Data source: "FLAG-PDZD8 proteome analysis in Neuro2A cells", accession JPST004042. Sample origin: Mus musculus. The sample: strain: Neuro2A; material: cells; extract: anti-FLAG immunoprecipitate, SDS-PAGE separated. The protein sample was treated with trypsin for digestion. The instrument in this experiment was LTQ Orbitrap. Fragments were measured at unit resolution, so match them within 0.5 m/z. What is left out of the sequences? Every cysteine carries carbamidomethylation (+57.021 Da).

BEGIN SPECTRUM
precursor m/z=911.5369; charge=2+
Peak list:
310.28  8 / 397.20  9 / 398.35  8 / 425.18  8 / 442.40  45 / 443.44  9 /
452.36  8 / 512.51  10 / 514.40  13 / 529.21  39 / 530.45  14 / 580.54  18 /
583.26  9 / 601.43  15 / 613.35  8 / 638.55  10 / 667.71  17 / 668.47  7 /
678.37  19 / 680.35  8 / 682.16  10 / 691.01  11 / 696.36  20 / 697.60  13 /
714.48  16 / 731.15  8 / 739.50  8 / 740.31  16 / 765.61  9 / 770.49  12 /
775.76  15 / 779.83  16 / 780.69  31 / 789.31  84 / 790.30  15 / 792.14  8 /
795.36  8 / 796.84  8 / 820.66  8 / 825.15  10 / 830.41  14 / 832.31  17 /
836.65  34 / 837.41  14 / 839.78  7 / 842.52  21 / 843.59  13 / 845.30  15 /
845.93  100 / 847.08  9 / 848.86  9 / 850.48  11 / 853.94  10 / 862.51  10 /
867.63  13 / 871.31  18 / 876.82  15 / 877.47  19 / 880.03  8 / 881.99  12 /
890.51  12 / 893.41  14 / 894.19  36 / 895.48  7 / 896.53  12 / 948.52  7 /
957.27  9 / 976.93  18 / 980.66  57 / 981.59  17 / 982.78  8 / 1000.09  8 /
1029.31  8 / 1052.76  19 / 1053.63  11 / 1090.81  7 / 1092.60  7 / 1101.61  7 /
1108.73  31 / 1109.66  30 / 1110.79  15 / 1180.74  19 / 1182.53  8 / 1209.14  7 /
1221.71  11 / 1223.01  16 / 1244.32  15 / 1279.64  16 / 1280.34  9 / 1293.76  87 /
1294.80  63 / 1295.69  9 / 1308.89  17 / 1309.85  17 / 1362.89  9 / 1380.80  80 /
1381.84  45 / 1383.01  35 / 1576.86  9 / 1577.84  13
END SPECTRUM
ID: TPTTLSIKPLGAISPVLN
Certainty: near certain
Modifications: none | Formula: C83H144N20O25 | Monoisotopic mass: 1821.0612 Da | Precursor mass error: -1.0 ppm | Share of listed intensity explained: 45% | Observed mass: 1821.059 Da | Specificity: one end was not made by the enzyme | Stretches of unproven order: T1-L5, P9-L10, G11-A12, P15-V16, L17-N18
Fragment assignments: y4 442.40, y5 529.21, y8 770.49, y10 980.66, y11 1108.73, y12 1221.71, y13 1308.89, b5 514.40, b6 601.43, b7 714.48, b8 842.52, b10 1052.76, b12 1180.74, b13 1293.76, b14 1380.80, b16 1576.86, b16^2+ 789.31, y4-NH3 425.18, y11-H2O 1090.81, b6-H2O 583.26, b11-NH3 1092.60, b14-H2O 1362.89, b7-H2O or y7-NH3 696.36, y4 isotope 443.44, b8 isotope 843.59, y10 isotope 981.59, b10 isotope 1053.63, b13 isotope 1294.80, y13 isotope 1309.85, b14 isotope 1381.84